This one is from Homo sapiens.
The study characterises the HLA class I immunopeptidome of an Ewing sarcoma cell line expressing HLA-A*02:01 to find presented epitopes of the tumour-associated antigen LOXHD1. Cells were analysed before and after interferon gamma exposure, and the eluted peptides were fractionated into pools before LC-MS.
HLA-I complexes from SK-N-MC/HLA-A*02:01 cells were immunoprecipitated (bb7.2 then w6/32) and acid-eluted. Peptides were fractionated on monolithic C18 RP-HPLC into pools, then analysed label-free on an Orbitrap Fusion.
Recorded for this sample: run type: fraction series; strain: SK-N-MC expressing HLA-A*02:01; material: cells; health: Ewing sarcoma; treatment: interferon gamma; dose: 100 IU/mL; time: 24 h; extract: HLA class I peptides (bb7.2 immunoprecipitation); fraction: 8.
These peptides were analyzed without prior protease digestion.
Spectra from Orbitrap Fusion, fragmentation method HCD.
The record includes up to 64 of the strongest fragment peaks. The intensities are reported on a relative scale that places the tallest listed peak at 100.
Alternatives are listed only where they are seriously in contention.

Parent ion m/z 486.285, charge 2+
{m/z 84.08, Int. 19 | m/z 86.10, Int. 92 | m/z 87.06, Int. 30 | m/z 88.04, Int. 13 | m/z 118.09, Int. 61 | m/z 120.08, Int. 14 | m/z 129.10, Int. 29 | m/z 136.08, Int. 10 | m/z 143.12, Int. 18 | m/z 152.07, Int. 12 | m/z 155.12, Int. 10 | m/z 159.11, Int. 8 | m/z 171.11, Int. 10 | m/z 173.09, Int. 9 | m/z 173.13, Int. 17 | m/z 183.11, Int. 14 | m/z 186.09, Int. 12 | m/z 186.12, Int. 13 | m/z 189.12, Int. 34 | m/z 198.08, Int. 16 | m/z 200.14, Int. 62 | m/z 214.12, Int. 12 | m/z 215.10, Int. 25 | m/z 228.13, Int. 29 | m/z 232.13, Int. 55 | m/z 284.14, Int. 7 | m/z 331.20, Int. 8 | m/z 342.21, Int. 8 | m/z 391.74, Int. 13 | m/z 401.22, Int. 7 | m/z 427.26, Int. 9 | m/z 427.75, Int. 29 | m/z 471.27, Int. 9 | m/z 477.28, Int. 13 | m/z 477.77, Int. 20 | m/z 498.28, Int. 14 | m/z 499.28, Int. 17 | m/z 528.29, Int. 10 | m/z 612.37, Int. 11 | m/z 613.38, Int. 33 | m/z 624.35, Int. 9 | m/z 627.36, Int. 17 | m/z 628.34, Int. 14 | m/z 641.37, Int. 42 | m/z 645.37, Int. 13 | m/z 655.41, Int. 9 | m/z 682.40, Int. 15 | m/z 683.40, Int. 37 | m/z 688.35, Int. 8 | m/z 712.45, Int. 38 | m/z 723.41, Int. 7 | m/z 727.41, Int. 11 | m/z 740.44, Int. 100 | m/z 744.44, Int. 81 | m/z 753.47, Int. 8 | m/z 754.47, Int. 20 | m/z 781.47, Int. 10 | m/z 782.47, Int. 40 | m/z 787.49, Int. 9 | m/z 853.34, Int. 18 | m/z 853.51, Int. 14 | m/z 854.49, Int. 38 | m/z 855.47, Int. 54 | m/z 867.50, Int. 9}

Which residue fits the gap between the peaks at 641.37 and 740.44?
It works out to 99.07, which fits valine (V) (residue mass 99.07).

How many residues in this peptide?
Number of residues: 9.

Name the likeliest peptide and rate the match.
NLSRGLVNV (confidence 0.99)

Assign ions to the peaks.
{"86.10": "imm L/I", "87.06": "a1+", "118.09": "y1+", "143.12": "int. GL-CO", "171.11": "int. GL", "200.14": "a2+", "214.12": "y2-H2O+", "215.10": "y2-NH3+", "228.13": "b2+", "232.13": "y2+", "331.20": "y3+", "427.26": "y4-NH3+", "427.75": "b8++", "471.27": "b4+", "477.28": "prec-H2O++", "477.77": "prec-NH3++", "528.29": "b5+", "613.38": "a6+", "624.35": "b6-NH3+", "641.37": "b6+", "712.45": "a7+", "723.41": "b7-NH3+", "727.41": "y7-NH3+", "740.44": "b7+", "744.44": "y7+", "854.49": "b8+"}

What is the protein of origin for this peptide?
Acidic fibroblast growth factor intracellular-binding protein (FIBP, O43427), residues 281 to 289.

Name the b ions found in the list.
b2, b4, b5, b6, b7 and b8.